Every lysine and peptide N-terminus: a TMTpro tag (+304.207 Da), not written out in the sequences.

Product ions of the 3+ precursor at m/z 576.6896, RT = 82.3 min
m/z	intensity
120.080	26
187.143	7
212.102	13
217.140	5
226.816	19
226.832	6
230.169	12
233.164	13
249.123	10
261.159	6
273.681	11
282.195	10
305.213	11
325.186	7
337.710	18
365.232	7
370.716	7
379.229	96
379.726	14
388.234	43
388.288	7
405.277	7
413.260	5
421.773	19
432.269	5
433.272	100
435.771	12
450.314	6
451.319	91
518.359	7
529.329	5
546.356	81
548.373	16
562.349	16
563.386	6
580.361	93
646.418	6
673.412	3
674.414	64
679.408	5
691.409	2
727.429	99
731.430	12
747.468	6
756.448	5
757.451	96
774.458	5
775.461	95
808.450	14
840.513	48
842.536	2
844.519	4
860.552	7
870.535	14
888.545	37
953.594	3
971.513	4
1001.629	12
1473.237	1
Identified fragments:
  451.319 y1 +K
  580.361 y2 +E
  727.429 y3 +F
  840.513 y4 +L
  953.594 y5 +I
  433.272 b1 +Q
  546.356 b2 +L
  674.414 b3 +Q
  775.461 b4 +T
  888.545 b5 +I
  1001.629 b6 +L
  562.349 y2-H2O
  529.329 b2-NH3
  757.451 b4-H2O
  870.535 b5-H2O
  405.277 a1
  518.359 a2
  646.418 a3
  747.468 a4
  860.552 a5
  233.164 int(LF-CO)
  261.159 int(LF)
  120.080 imm F
  305.213 intact tag
Candidate peptides:
  QLQTILFEK (confidence 99%)
Modifications: only the fixed ones; Theoretical neutral mass: 1727.0479 Da; Precursor mass error: -0.5 ppm; Bonds covered: 8 of 8; Neutral mass: 1727.047 Da; Order not fixed by the main ion series: none

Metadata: The peptides result from digestion with trypsin. MS instrument: Orbitrap Fusion Lumos.